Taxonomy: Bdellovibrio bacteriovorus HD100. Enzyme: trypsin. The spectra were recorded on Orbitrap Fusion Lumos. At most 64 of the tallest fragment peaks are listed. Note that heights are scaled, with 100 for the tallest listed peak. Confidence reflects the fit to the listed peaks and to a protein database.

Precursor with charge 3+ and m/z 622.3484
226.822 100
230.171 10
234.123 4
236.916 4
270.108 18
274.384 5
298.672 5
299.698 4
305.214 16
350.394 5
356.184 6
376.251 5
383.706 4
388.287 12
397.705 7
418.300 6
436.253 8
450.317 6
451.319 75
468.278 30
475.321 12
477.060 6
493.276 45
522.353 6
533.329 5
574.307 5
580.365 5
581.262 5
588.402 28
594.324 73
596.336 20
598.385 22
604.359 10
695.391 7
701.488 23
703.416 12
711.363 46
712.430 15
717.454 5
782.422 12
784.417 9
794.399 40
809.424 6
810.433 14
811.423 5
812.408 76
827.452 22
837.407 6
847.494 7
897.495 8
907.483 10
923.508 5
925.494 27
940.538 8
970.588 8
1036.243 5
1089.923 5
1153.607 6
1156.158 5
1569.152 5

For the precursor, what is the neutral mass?
With 1.00728 as the proton mass, (m/z − 1.00728) × 3 = 1864.023 Da.

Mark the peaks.
299.698  y2++
305.214  cleaved tag
451.319  y1
468.278  b1
596.336  b2
598.385  y2
711.363  b3
712.430  y3
784.417  a4
794.399  b4-H2O
810.433  y4-NH3
812.408  b4
827.452  y4
897.495  a5
907.483  b5-H2O
923.508  y5-NH3
925.494  b5
940.538  y5
1153.607  b7

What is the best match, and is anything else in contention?
- [+304.2071]-YQDTIIDNFK[+304.2071]	99%
Probable co-eluting peptide: [+304.2071]-AVLLPGDLSDEK[+304.2071]/3 at m/z 622.37, with b2 475.321, y2 580.365, b3 588.402, y3 695.391, b4 701.488, y4 782.422, b7 970.588